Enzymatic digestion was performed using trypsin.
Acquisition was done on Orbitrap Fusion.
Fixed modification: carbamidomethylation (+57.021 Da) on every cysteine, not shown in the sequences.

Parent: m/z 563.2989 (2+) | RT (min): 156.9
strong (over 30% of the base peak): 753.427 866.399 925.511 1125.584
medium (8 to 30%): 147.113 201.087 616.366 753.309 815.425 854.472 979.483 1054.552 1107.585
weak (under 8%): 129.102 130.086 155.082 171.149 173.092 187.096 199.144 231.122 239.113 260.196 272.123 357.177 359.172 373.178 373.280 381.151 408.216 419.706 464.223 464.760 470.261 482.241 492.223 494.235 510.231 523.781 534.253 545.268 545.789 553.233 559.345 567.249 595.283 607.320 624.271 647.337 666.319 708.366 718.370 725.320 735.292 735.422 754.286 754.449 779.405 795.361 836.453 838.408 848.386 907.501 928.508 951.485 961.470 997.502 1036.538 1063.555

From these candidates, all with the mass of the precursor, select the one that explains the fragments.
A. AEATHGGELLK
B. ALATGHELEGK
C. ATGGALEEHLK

Candidate A: AEATHGGELLK.

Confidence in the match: 99%
Peak labels: 147.113 -> y1 | 260.196 -> y2 | 373.280 -> y3 | 559.345 -> y5 | 616.366 -> y6 | 753.427 -> y7 | 854.472 -> y8 | 925.511 -> y9 | 1054.552 -> y10 | 201.087 -> b2 | 272.123 -> b3 | 510.231 -> b5 | 567.249 -> b6 | 624.271 -> b7 | 753.309 -> b8 | 866.399 -> b9 | 979.483 -> b10 | 129.102 -> y1-H2O | 130.086 -> y1-NH3 | 907.501 -> y9-H2O | 1036.538 -> y10-H2O | 492.223 -> b5-H2O | 848.386 -> b9-H2O | 961.470 -> b10-H2O | 173.092 -> a2 | 725.320 -> a8 | 838.408 -> a9 | 951.485 -> a10 | 1125.584 -> precursor | 239.113 -> int. TH | 357.177 -> int. GGEL | 381.151 -> int. HGGE